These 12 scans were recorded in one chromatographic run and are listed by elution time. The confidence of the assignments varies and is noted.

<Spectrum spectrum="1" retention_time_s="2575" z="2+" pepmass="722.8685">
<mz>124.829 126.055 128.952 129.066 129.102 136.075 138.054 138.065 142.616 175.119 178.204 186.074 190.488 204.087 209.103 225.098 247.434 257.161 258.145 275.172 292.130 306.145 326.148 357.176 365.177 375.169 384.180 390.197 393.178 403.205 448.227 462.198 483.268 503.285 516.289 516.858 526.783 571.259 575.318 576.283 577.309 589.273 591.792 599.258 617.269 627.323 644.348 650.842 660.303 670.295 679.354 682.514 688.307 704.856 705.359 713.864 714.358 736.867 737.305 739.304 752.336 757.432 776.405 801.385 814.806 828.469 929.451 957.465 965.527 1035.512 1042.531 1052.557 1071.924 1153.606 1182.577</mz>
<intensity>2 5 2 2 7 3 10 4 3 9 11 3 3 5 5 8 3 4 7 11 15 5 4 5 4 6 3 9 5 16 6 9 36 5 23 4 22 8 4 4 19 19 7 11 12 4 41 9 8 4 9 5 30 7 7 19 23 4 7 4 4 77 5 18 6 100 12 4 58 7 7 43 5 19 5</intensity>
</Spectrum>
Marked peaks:
y1	175.119
y3	403.205
y4	516.289
y5	644.348
y6	757.432
y7	828.469
y8	965.527
y8^2	483.268
y9	1052.557
y9^2	526.783
y10	1153.606
y10^2	577.309
y11^2	650.842
y12^2	679.354
b3	292.130
b4	393.178
b6	617.269
b7	688.307
b8	801.385
b9	929.451
b10	1042.531
y5-17	627.323
b4-18	375.169
b5-18	462.198
b6-18	599.258
b7-18	670.295
a6	589.273
parent-18^2	713.864
parent-17^2	714.358
internal HA	209.103
internal SH	225.098
internal GFT	306.145
internal TSH	326.148
First choice: SGFTSHALQLNNR 75%
Observed mass: 1443.722 Da

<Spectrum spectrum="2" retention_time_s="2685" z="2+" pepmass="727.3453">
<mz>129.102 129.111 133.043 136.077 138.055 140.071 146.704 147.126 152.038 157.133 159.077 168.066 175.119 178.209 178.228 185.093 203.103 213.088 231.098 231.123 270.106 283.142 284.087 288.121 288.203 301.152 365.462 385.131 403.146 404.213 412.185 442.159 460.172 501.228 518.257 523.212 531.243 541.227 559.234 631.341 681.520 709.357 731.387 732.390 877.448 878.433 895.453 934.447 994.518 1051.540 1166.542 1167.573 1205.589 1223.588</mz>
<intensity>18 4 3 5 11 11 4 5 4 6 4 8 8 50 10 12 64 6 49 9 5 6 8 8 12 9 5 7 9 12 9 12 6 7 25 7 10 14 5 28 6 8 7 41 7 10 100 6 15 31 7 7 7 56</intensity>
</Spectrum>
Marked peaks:
y3	404.213
y4	518.257
y5	631.341
y6	732.390
y7	895.453
y8	994.518
y9	1051.540
y11	1223.588
b2	231.098
b3	288.121
b4	403.146
b5	460.172
b6	559.234
y1-18	129.102
y4-17	501.228
y7-18	877.448
y7-17	878.433
y11-18	1205.589
b2-18	213.088
b3-18	270.106
b4-18	385.131
b5-18	442.159
b6-18	541.227
a2	203.103
a6	531.243
imm(Y)	136.077
First choice: TEGDGVYTLNNE[Methyl]K 85%
Calculated mass: 1452.6733 Da
Bond coverage: 9 of 12
Observed mass: 1452.676 Da

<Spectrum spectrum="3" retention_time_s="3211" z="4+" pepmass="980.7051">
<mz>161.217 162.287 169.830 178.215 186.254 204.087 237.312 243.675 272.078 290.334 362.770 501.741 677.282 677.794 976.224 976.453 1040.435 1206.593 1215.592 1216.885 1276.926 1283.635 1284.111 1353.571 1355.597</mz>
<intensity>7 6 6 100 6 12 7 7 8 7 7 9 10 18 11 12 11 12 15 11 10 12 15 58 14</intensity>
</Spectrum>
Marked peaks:
y8	1040.435
y11	1353.571
y11^2	677.282
b23^2	1283.635
b22-17^2	1206.593
First choice: TGITC[Carbamidomethyl]QKWSSTSPHRPTFSPATHPSEGLEENYC[Carbamidomethyl]R isolated at M+1 60%
Observed mass: 3918.791 Da (M+1 peak)

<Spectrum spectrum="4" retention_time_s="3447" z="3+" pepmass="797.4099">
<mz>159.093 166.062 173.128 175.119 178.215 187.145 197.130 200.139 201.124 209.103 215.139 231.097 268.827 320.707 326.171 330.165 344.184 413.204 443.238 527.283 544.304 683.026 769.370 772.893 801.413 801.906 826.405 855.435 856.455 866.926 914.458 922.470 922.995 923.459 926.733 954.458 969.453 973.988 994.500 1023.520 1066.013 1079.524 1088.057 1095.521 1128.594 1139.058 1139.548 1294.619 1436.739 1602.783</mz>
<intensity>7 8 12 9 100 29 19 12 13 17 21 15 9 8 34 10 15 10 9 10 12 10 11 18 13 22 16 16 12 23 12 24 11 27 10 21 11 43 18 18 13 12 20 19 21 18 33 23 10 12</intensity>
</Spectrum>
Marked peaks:
y11	1294.619
y13^2	772.893
y14^2	801.413
y15^2	866.926
y16^2	923.459
y17^2	973.988
y18^2	1023.520
y19^2	1088.057
b2	215.139
b3	344.184
b5	544.304
y16-18^2	914.458
y19-17^2	1079.524
b2-18	197.130
b3-18	326.171
a2	187.145
internal TEV	330.165
First choice: ITEVTLMGHLSC[Carbamidomethyl]DTKEEGKIK isolated at M+1 90%
Calculated mass: 2388.2029 Da
Bond coverage: 8 of 20
Observed mass: 2389.208 Da (M+1 peak)

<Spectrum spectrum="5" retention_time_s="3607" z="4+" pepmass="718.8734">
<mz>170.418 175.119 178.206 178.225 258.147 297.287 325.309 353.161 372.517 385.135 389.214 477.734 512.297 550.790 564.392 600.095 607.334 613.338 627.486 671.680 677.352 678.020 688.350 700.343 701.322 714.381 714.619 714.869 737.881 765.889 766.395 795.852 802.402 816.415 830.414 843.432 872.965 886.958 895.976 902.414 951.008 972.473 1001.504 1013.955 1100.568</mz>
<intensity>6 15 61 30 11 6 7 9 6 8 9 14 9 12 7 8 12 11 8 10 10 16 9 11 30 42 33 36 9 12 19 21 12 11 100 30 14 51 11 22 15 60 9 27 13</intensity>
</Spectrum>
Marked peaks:
y1	175.119
y4	512.297
y5	613.338
y6	714.381
y7	843.432
y8	972.473
y9	1100.568
y9^2	550.790
y10^2	607.334
b14^2	765.889
b15^2	830.414
b16^2	886.958
b17^2	951.008
b18^3	677.352
y8-18^2	477.734
parent-17^4	714.619
internal KE	258.147
parent-17^4 M+1	714.869
b14^2 M+1	766.395
First choice: RPP[Oxidation]GFSPFRSTQVGEIKEETTSHLR 35%
Observed mass: 2871.464 Da

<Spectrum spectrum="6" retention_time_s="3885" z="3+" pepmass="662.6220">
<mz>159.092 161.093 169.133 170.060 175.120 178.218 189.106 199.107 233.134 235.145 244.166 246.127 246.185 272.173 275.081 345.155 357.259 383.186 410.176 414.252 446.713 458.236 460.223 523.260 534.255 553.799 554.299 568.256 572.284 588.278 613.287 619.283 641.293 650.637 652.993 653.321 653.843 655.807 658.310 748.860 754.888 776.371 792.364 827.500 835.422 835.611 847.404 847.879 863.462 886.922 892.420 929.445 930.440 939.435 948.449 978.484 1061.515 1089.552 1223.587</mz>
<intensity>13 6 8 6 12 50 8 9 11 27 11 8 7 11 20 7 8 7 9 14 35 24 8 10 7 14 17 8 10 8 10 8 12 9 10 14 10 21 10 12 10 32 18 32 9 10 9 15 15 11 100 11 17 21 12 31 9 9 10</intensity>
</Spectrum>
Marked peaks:
y1	175.120
y4	658.310
y6	892.420
y6^2	446.713
y9	1223.587
y10^2	655.807
y11^2	748.860
y12^2	792.364
b2	275.081
y13-17^2	847.879
imm(W)	159.092
First choice: NC[Carbamidomethyl]QSWSSMIPHW[Dioxidation]HQR 85%
Calculated mass: 1984.8421 Da
Bond coverage: 8 of 14
Observed mass: 1984.844 Da

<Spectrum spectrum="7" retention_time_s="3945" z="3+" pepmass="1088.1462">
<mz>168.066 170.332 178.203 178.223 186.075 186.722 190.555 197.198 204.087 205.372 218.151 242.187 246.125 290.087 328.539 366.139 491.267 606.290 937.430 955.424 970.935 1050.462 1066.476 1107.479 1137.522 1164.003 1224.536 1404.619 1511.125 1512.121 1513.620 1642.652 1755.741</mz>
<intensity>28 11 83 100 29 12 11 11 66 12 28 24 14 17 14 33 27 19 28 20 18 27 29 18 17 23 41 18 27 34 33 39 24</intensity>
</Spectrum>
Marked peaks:
y2	218.151
y4	491.267
y5	606.290
y8	937.430
y9	1066.476
y10	1137.522
y11	1224.536
y13	1513.620
y14	1642.652
y15	1755.741
y17^2	970.935
y26^2	1511.125
b2	242.187
b8	1050.462
b16^2	955.424
First choice: LKC[Carbamidomethyl]DEW[Dioxidation]SVNSAGKIEC[Carbamidomethyl]ESAETTEDC[Carbamidomethyl]IAK 80%
Observed mass: 3261.417 Da

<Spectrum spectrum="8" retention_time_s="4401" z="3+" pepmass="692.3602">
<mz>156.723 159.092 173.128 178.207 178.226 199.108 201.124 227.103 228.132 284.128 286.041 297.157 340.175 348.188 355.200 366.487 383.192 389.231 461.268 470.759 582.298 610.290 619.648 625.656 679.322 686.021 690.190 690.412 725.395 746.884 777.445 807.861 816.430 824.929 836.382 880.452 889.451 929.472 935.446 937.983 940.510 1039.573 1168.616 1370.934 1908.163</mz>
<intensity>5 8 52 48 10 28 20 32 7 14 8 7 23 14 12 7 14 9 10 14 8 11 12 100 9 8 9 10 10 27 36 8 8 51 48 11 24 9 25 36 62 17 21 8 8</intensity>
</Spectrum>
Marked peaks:
y3	348.188
y4	461.268
y6	690.412
y7	777.445
y7^2	389.231
y8	940.510
y8^2	470.759
y9	1039.573
y10	1168.616
y14^2	746.884
y16^2	824.929
y17^2	889.451
y18^2	937.983
y18^3	625.656
b2	201.124
y17-18^2	880.452
y18-17^2	929.472
a2	173.128
internal PE-28	199.108
internal PE	227.103
internal IN	228.132
internal PEGV	383.192
First choice: SLPEGVAN[Ammonia-loss]GVEVYSTKINSK 70%
Observed mass: 2074.059 Da

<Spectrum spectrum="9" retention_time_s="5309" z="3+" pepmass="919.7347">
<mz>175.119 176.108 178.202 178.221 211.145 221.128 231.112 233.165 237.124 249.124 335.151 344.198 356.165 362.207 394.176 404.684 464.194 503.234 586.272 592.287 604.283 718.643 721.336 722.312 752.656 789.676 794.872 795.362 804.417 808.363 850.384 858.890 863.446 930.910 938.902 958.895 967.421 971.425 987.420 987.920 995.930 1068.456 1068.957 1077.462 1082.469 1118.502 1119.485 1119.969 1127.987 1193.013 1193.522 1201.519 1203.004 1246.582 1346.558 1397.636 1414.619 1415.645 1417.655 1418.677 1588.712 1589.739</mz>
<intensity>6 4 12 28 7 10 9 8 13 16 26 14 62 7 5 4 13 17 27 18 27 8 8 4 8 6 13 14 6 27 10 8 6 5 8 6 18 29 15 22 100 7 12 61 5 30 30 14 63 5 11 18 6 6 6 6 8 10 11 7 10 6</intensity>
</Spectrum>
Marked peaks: -
First choice: no peptide assigned
Observed mass: 2756.182 Da

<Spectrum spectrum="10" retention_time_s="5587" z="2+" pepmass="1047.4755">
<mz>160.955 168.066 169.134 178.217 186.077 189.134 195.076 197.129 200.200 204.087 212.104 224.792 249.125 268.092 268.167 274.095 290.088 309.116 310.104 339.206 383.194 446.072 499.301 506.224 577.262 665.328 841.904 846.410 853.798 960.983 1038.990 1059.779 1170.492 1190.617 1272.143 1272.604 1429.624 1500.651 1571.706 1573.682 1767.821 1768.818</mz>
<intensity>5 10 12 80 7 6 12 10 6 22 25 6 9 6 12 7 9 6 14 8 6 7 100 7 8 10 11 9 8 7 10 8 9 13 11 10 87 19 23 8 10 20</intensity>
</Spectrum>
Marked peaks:
y1	189.134
y4	499.301
y7	846.410
y11	1429.624
y12	1500.651
y13	1571.706
y15	1767.821
b2	212.104
b7	665.328
b2-17	195.076
b3-18	309.116
b3-17	310.104
b5-17	506.224
b6-17	577.262
internal PV-28	169.134
internal PV	197.129
internal PVA	268.167
internal PVAA	339.206
internal DPVA	383.194
y15 M+1	1768.818
First choice: NPDPVAAPYC[Carbamidomethyl]YTMDPNVR[Methyl] 40%
Observed mass: 2092.936 Da

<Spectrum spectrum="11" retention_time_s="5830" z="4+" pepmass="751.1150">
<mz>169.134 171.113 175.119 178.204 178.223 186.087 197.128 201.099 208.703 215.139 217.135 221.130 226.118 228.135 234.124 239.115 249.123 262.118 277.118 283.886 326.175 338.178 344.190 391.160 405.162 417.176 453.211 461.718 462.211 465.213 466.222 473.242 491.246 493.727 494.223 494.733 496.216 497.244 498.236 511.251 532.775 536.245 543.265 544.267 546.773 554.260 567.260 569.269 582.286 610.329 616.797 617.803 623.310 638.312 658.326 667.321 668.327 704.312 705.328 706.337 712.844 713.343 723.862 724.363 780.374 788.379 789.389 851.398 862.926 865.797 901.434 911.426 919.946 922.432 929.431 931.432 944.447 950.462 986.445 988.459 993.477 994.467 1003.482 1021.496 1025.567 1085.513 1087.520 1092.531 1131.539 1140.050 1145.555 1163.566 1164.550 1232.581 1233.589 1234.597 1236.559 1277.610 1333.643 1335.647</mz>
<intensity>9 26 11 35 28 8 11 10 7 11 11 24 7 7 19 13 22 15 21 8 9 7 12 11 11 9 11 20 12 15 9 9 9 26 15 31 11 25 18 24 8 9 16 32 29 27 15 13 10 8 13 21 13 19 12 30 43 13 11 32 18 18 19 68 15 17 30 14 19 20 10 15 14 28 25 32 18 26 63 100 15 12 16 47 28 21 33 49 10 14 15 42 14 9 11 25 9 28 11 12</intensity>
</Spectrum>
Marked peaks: -
First choice: unassigned
Observed mass: 3000.431 Da

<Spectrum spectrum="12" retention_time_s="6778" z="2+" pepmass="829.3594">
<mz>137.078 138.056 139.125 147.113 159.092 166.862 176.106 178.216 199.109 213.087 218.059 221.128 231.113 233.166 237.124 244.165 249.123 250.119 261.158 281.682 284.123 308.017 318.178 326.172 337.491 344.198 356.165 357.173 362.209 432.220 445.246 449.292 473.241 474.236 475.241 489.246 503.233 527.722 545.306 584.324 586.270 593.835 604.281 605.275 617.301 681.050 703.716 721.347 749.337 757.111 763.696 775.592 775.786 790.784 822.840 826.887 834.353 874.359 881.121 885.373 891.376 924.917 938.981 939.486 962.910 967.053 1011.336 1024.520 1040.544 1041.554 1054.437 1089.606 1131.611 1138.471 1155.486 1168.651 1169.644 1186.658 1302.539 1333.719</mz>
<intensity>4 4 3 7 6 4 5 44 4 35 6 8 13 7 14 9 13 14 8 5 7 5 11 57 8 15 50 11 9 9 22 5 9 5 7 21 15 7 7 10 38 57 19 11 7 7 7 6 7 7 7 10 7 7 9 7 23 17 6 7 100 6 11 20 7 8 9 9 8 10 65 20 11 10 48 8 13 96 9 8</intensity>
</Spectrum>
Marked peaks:
y1	147.113
y2	261.158
y3	318.178
y4	432.220
y5	489.246
y6	617.301
y8	834.353
y9	891.376
y10	1054.437
y10^2	527.722
y11	1155.486
b3	356.165
b4	503.233
b5	604.281
b5-18	586.270
b6-18	749.337
a4	475.241
internal LFT-18	344.198
internal LFT	362.209
First choice: C[Pyro-carbamidomethyl]VLFTYGGC[Carbamidomethyl]QGNGNK 70%
Observed mass: 1656.704 Da

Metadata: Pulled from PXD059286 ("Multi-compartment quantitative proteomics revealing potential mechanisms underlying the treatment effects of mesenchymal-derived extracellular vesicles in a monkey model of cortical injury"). This sample is of Macaca mulatta origin. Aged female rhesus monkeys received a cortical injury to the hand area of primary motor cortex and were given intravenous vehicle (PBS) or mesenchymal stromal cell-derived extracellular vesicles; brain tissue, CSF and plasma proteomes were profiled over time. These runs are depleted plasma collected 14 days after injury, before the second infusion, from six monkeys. The sample: material: depleted plasma; health: cortical injury of primary motor cortex; time: 14 days after injury (before second infusion). Digestion enzyme: trypsin. Measured on Orbitrap Fusion Lumos (HCD).